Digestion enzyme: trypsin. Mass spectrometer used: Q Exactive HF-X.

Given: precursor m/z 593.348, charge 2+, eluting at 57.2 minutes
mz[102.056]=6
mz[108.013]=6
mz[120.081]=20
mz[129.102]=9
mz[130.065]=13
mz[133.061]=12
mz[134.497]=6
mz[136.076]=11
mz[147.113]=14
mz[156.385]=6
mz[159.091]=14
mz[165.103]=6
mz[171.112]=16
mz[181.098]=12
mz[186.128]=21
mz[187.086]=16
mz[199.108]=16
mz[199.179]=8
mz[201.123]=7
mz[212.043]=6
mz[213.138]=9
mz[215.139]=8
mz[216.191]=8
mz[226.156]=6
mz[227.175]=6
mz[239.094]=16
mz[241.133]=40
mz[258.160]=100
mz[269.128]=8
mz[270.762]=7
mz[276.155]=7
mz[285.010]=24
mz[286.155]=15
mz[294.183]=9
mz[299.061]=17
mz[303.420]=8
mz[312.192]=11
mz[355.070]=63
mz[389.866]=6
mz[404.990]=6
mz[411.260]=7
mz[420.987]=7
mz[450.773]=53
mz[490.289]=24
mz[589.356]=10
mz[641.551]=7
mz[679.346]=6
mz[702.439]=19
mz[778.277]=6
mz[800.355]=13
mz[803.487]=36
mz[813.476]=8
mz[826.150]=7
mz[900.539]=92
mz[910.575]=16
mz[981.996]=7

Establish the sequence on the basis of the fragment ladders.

With a charge of 2+, the precursor at m/z 593.348 amounts to 1184.681 Da as a neutral molecule.

y series read C-terminus first; origin at water plus a proton (19.018):
y1 147.113: +128.095 = K
y2 276.155: +129.042 = E
y4 490.289: +214.134 = a mass that would fit L/I + T
y5 589.356: +99.067 = V
y6 702.439: +113.083 = L/I
y7 803.487: +101.048 = T
y8 900.539: +97.052 = P
Step from the last y ion to MH+: 285.15 = a mass that would fit E + R, or V + W

These steps get as far as [gap 285.15]PTLV[gap 214.134]EK, leaving the gaps open. Each L may be isoleucine.

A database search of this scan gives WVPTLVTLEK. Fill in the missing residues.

285.15: WV, 285.148 by calculation
214.134: TL, 214.132 by calculation
The whole peptide comes to 1184.681 Da, against 1184.681 measured.

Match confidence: very high
Fragment ions: 102.056 -> immonium E; 129.102 -> y1-18; 147.113 -> y1; 159.091 -> immonium W; 171.112 -> internal PT-28; 181.098 -> internal PT-18; 199.108 -> internal PT; 201.123 -> internal VT; 215.139 -> internal TL; 258.160 -> a2; 276.155 -> y2; 286.155 -> b2; 294.183 -> internal PTL-18; 312.192 -> internal PTL; 411.260 -> internal VPTL; 450.773 -> y8^2+; 490.289 -> y4; 589.356 -> y5; 702.439 -> y6; 803.487 -> y7; 900.539 -> y8